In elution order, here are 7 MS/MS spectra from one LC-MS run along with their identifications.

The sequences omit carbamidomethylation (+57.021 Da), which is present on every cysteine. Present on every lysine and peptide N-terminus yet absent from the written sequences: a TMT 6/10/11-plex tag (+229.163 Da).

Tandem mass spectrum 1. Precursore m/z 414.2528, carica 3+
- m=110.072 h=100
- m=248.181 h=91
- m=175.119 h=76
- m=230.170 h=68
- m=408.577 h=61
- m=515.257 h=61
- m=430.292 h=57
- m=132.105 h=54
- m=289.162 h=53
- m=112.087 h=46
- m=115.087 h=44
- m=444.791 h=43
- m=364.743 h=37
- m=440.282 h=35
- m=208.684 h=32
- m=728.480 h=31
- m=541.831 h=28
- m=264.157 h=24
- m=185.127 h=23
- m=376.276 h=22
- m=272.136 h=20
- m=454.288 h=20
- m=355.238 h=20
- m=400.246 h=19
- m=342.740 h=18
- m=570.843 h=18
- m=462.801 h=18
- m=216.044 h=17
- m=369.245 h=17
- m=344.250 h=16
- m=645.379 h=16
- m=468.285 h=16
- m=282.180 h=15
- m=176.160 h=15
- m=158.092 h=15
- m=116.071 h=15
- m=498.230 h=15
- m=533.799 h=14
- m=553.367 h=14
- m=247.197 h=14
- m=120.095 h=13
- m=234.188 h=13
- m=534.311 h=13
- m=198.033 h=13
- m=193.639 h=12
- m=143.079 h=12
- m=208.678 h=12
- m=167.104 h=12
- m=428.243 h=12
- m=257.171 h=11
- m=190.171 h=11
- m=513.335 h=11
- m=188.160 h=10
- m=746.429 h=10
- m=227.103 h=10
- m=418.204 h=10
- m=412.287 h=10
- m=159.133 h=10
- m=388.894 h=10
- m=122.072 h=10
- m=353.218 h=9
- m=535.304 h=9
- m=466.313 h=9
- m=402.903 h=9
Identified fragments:
112.087  Imm-R-NH3
158.092  y1-NH3
175.119  y1
193.639  b1++
230.170  cleaved tag
272.136  y2-NH3
289.162  y2
355.238  b4-NH3++
408.577  precursor-NH3+++
418.204  y3
428.243  y7++
440.282  b2-NH3
468.285  b6-NH3++
498.230  y4-NH3
515.257  y4
553.367  b3-NH3
Peptide call: RAIRPENR, near certain

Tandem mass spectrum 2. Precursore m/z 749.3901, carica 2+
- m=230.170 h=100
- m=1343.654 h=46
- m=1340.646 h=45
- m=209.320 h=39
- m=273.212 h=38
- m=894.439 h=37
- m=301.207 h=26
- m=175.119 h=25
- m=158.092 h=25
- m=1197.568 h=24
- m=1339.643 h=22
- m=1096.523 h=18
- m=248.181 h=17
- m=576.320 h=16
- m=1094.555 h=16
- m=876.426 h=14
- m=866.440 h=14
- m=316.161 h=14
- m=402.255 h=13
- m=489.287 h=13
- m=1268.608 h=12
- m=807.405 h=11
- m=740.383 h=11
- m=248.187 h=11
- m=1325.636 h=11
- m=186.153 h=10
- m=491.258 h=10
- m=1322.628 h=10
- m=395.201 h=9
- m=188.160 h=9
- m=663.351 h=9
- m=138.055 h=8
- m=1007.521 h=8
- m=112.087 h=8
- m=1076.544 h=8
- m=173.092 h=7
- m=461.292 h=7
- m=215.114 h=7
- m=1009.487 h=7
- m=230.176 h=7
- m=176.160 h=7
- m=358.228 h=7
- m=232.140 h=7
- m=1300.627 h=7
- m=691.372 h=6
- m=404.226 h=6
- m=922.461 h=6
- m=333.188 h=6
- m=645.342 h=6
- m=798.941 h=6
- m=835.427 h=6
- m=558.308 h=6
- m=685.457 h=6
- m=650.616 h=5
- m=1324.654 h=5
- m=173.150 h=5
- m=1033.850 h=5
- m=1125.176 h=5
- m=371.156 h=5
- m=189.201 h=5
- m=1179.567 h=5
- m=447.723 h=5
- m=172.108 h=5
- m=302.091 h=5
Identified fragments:
112.087  Imm-R-NH3
158.092  y1-NH3
173.092  int(AT)
175.119  y1
215.114  y2-NH3
230.170  cleaved tag
232.140  y2
273.212  a1
301.207  b1
316.161  y3-NH3
333.188  y3
402.255  b2
404.226  y4
461.292  a3
489.287  b3
491.258  y5
558.308  b4-H2O
576.320  b4
645.342  b5-H2O
663.351  b5
691.372  y7
740.383  precursor-H2O++
807.405  b7
835.427  y9
866.440  a8
876.426  b8-H2O
894.439  b8
922.461  y10
1007.521  b9
1009.487  y11
1076.544  b10-H2O
1094.555  b10
1096.523  y12
1179.567  y13-H2O
1197.568  y13
Peptide call: ATSSSSGSLSATGR, near certain

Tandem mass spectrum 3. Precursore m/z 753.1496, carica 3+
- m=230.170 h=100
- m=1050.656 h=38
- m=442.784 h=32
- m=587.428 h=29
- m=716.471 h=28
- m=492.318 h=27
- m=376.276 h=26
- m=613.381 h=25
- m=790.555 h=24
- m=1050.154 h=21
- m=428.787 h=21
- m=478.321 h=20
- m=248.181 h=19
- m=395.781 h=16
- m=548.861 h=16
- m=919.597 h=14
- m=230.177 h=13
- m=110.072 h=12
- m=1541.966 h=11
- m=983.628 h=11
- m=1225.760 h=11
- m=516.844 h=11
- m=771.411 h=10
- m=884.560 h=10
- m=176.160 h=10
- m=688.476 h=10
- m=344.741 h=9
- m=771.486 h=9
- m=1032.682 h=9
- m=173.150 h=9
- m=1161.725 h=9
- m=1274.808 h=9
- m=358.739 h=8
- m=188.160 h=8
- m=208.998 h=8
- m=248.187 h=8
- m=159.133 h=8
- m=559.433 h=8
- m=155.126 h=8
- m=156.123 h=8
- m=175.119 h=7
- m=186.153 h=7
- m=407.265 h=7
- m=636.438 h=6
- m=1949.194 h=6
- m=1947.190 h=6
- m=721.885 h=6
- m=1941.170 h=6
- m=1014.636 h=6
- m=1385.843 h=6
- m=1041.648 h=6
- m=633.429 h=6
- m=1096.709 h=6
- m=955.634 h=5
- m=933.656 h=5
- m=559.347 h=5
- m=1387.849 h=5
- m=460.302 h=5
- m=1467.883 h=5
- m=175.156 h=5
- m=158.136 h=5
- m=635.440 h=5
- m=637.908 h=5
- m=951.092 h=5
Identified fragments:
230.170  cleaved tag
358.739  b2++
376.276  y1
395.781  y3++
407.265  b3++
442.784  b4++
460.302  y4++
492.318  b5++
516.844  y5++
548.861  b6++
559.433  a1
587.428  b1
613.381  b7++
637.908  y7++
688.476  a2
716.471  b2
771.486  y10++
790.555  y3
884.560  b4
919.597  y4
955.634  a5
983.628  b5
1032.682  y5
1096.709  b6
1161.725  y6
1225.760  b7
1274.808  y7
1467.883  b9
1541.966  y10
Peptide call: KEPAVLELEGKK, near certain

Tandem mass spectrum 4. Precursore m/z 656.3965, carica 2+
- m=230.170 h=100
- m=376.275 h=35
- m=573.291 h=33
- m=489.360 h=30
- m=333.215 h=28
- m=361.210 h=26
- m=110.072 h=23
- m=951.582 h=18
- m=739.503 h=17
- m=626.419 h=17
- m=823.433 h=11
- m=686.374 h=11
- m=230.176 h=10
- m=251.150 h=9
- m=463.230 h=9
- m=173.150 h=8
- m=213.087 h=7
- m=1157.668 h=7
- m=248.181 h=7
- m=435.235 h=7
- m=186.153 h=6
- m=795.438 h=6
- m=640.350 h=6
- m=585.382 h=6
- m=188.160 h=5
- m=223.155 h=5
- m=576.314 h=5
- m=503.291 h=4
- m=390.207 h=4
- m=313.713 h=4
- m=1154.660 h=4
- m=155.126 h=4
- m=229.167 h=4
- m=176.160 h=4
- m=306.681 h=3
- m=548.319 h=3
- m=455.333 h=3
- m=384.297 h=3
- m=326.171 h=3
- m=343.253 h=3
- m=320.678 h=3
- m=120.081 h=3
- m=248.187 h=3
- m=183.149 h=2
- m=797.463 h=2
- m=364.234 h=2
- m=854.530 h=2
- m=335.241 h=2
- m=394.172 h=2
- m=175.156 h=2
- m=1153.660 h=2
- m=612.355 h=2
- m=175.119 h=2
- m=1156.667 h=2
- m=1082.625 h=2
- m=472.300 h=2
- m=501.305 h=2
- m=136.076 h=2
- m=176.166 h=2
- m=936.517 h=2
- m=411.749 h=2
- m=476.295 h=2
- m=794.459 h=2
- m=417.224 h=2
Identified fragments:
110.072  Imm-H
213.087  int(PD)
223.155  int(LH-CO)
230.170  cleaved tag
251.150  int(LH)
326.171  int(PDL)
333.215  a1
361.210  b1
364.234  int(LHL)
376.275  y1
463.230  int(PDLH)
476.295  y6++
489.360  y2
573.291  b3
576.314  int(PDLHL)
626.419  y3
686.374  b4
739.503  y4
795.438  a5
823.433  b5
854.530  y5
936.517  b6
951.582  y6
Peptide call: MPDLHLK, near certain

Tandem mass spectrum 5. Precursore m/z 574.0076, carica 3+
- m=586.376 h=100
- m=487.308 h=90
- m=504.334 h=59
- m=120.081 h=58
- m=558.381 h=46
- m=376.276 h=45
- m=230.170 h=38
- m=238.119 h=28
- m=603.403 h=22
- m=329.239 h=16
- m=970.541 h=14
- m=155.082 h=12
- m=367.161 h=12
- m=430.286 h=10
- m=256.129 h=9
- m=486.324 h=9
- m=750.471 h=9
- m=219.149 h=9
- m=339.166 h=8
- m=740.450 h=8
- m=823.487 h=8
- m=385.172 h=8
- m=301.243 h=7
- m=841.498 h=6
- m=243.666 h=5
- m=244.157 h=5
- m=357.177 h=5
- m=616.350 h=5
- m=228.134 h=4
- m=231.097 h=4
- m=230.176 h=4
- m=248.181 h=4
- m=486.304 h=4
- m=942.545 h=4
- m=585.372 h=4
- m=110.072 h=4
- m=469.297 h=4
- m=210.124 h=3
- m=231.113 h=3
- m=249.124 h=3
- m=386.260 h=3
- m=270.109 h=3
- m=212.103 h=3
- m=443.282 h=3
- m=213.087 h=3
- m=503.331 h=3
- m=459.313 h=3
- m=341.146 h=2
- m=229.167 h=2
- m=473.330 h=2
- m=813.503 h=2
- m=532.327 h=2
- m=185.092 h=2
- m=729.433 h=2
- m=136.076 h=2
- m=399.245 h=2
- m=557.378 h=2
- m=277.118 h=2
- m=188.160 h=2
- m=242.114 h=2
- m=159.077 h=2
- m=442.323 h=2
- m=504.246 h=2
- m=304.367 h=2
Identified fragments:
120.081  Imm-F
155.082  int(PG)
159.077  int(TG)
213.087  int(TE-H2O)
228.134  int(VQ)
230.170  cleaved tag
231.097  int(TE)
238.119  int(PGT-H2O)
244.157  y2-NH3++
249.124  int(EF-CO)
256.129  int(PGT)
277.118  int(EF)
301.243  a1
329.239  b1
376.276  y1
385.172  int(PGTE)
430.286  b2
459.313  a3
469.297  b3-H2O
486.324  y2-H2O
487.308  b3
504.246  int(EFVQ)
504.334  y2
558.381  a4
586.376  b4
603.403  y3
740.450  b6
750.471  y4
813.503  a7
823.487  b7-H2O
841.498  b7
942.545  a8
970.541  b8
Peptide call: VTGVPGTEFVQK, near certain

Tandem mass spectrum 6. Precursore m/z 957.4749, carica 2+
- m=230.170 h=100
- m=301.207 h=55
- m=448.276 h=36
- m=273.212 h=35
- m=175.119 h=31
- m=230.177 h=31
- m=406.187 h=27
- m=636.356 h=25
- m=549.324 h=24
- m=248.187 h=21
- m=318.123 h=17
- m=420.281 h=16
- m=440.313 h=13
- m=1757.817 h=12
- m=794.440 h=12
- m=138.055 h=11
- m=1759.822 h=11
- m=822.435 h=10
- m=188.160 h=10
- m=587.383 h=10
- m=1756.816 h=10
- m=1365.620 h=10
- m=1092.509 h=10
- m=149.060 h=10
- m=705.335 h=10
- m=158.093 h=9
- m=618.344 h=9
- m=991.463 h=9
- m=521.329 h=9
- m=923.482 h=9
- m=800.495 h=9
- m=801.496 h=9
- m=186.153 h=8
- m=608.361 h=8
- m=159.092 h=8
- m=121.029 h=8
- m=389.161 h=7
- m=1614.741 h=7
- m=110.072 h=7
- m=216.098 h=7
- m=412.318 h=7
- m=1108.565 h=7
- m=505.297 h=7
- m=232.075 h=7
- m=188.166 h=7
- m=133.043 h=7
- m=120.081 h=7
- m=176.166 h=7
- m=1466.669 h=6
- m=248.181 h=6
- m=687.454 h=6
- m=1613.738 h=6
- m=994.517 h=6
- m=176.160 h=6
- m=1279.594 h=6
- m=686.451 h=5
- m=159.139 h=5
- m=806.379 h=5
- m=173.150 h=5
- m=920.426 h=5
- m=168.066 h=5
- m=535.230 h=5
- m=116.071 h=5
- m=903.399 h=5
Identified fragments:
120.081  Imm-F
133.043  Imm-C(cam)
158.093  y1-NH3
159.092  Imm-W
175.119  y1
216.098  int(NT)
230.170  cleaved tag
232.075  int(AC)
273.212  a1
301.207  b1
318.123  y2-NH3
389.161  y3-NH3
406.187  y3
420.281  a2
448.276  b2
521.329  a3
535.230  y4
549.324  b3
608.361  a4
618.344  b4-H2O
636.356  b4
705.335  y6
794.440  a5
806.379  y7
822.435  b5
903.399  y8-NH3
920.426  y8
923.482  b6
991.463  y9
994.517  b7
1092.509  y10
1108.565  b8
1365.620  y12
1466.669  y13
1613.738  y14
1614.741  y14 M+1
Peptide call: AFTSWTANTGIEACR, near certain

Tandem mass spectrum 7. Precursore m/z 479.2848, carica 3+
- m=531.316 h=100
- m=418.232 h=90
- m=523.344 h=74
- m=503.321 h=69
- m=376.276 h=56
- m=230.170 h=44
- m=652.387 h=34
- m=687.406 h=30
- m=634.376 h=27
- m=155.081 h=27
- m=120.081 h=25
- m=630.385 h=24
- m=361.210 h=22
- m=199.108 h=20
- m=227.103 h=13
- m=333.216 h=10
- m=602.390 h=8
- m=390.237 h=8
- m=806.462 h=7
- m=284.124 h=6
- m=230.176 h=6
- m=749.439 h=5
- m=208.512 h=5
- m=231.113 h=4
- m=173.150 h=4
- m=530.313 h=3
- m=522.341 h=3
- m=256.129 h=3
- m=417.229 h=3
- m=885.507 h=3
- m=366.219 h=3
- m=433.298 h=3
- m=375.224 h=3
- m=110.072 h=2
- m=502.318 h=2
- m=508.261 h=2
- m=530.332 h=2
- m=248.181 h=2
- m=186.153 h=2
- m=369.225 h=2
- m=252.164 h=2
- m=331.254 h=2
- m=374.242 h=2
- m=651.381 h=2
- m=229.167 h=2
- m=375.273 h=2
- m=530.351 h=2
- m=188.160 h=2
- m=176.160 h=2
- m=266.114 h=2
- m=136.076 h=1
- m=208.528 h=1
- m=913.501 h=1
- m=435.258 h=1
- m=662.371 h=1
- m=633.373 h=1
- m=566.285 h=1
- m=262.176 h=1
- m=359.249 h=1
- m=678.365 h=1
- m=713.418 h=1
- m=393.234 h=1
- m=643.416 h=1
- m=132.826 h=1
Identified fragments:
120.081  Imm-F
155.081  int(GP)
199.108  int(PE-CO)
227.103  int(PE)
230.170  cleaved tag
262.176  y2++
266.114  int(GPE-H2O)
284.124  int(GPE)
333.216  a1
359.249  y1-NH3
361.210  b1
366.219  y4-H2O++
375.224  y4++
376.276  y1
390.237  a2
418.232  b2
503.321  a3
523.344  y2
531.316  b3
602.390  a4
630.385  b4
634.376  y3-H2O
652.387  y3
687.406  b5
749.439  y4
806.462  y5
885.507  a7
913.501  b7
Peptide call: MGIVGPEFK, near certain

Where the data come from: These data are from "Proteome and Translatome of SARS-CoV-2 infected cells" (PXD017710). Origin (species): Homo sapiens. Human cells were infected with SARS-CoV-2 and their proteome and translatome were profiled at 2, 6, 10 and 24 hours after infection. Samples were multiplexed with TMT labelling, with a bridge channel of control sample, and the pooled multiplex was fractionated by high-pH reversed-phase chromatography. Experimental condition: run type: fraction series; material: cells; fraction: 6. The proteins had been digested by trypsin. Fragment spectra were generated by HCD and measured on Q Exactive HF.